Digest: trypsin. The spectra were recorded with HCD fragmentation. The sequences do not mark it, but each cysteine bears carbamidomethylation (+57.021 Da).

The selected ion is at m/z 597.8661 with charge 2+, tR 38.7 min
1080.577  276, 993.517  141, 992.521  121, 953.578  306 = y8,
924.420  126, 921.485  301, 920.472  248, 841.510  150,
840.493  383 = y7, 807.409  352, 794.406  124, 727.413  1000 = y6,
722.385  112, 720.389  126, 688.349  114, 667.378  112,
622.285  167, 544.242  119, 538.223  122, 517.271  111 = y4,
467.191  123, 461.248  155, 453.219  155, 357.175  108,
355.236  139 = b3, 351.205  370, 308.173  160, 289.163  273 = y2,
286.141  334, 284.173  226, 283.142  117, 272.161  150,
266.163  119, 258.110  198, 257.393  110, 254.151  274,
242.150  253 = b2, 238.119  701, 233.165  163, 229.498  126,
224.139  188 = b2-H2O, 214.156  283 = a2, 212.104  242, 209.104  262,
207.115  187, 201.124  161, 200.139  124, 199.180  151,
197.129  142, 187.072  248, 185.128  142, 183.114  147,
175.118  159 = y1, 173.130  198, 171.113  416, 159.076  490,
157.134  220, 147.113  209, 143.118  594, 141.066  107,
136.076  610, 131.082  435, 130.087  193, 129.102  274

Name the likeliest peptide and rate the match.
QLILPILDNR [very high, 99%]

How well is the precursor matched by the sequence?
The expected m/z is 597.8639, making the error +3.7 ppm.

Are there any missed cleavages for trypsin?
No site was missed.

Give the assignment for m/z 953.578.
At m/z 953.578: y8, corresponding to the last 8 residues (ILPILDNR), charge 1+.